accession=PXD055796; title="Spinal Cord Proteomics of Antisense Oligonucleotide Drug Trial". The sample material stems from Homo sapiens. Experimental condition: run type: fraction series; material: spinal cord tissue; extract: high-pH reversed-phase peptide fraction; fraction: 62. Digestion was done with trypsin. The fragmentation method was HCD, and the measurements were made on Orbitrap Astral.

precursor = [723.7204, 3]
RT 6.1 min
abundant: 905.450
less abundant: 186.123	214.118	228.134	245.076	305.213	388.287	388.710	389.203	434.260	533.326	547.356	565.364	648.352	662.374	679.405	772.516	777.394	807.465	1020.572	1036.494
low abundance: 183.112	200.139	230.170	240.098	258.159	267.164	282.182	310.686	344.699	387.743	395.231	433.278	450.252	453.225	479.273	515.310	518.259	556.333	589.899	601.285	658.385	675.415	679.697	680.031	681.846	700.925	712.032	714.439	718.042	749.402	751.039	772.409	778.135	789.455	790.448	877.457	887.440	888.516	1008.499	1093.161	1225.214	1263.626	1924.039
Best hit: (+304.21)-EVDEQMLNVQNK(+304.21)N
Confidence in the match: 0.99
Mods: a TMTpro tag on the N-terminus and a TMTpro tag on K12
Chemical formula: C79[13C]14H155N21[15N]4O31S
Monoisotopic mass: 2168.1393 Da
Precursor mass error: +0.0 ppm
Intensity explained: 67%
Bonds covered: 11 of 12
Cleavage: one end was not made by the enzyme
Stretches of unproven order: K12-N13
Matched peaks:
186.123	internal NV-28
200.139	internal LN-28
214.118	internal NV
228.134	internal LN
245.076	internal DE
305.213	cleaved tag
434.260	b1
515.310	b2-18
533.326	b2
547.356	y2-18
565.364	y2
648.352	b3
662.374	y3-17
675.415	internal QNK(+304.21)
679.405	y3
718.042	p-17(3+)
749.402	a4
777.394	b4
789.455	y4-18
807.465	y4
877.457	a5
887.440	b5-18
905.450	b5
1008.499	a6
1020.572	y6
1036.494	b6
1263.626	b8